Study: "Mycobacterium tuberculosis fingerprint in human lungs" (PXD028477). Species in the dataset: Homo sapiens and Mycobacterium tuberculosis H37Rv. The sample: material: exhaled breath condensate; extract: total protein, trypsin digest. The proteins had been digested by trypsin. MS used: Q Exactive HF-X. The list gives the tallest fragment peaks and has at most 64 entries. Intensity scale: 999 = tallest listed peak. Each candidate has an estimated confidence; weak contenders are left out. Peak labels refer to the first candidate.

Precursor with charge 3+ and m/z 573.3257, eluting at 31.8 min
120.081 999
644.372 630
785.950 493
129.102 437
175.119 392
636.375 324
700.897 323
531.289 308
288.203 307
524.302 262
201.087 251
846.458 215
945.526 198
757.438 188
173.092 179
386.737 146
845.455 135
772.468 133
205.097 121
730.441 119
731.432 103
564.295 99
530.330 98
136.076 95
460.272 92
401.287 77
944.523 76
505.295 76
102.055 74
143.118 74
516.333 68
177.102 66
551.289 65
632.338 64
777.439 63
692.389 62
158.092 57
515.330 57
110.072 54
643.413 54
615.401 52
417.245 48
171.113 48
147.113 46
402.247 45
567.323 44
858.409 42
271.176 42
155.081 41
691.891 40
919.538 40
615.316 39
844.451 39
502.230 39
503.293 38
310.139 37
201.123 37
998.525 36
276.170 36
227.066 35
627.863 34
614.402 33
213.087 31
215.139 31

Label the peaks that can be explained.
immonium E 102.055
immonium F 120.081
GL-CO internal 143.118
y(1)-NH3 158.092
GL internal 171.113
y(1) 175.119
a(2) 177.102
SL internal 201.123
b(2) 205.097
y(2)-NH3 271.176
y(2) 288.203
y(3) 401.287
y(12)+++ 505.295
y(13)+++ 524.302
y(4) 530.330
p-H2O+++ 567.323
y(10)-NH3++ 627.863
y(10)++ 636.375
y(5) 643.413
y(11)-H2O++ 691.891
y(11)-NH3++ 692.389
y(11)++ 700.897
y(6) 730.441
y(12)++ 757.438
y(13)-NH3++ 777.439
y(13)++ 785.950

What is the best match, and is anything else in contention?
FGLEKRQESLELIR
Reliability: almost certain
Likely interfering peptide: AEVDDVIQVR/2 at m/z 572.30, with b(2) 201.087, y(3) 402.247, y(4) 515.330, y(5) 614.402, y(7) 844.451